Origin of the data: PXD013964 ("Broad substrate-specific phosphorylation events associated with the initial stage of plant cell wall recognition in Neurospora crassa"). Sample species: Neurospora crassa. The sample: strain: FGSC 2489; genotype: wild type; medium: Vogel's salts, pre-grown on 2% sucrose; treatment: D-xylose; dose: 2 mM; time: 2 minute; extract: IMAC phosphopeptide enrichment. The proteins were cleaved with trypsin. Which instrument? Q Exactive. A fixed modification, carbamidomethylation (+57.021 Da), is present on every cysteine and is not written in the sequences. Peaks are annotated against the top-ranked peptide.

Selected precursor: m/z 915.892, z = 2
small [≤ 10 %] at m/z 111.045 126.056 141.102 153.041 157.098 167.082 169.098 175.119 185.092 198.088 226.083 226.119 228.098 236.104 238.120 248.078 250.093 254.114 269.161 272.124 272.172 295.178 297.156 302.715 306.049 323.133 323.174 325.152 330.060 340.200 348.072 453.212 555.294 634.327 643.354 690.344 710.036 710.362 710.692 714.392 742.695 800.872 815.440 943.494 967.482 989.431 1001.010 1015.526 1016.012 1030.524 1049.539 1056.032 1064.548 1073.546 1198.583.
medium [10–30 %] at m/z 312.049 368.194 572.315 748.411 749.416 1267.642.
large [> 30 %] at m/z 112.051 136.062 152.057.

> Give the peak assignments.
m/z 175.119: y1
m/z 572.315: y5
m/z 643.354: y6
m/z 714.392: y7
m/z 815.440: y8
m/z 943.494: y10
m/z 1030.524: y11
m/z 555.294: y5-NH3
m/z 1267.642: y14-H3PO4
m/z 634.327: y14-H3PO4^2
m/z 198.088: b3-H3PO4
m/z 297.156: b4-H3PO4
m/z 368.194: b5-H3PO4

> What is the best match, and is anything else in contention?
{"AGS(+79.97)VAPS(+79.97)ASGATAAPVNSR": "95%"}

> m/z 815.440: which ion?
The ion at m/z 815.440 is y8, corresponding to the last 8 residues (TAAPVNSR), charge 1+.

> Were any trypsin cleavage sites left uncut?
None present.

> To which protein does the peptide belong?
Nuclear condensin complex subunit 3 (NCU06216, Q7SBA7), residues 1025 to 1043.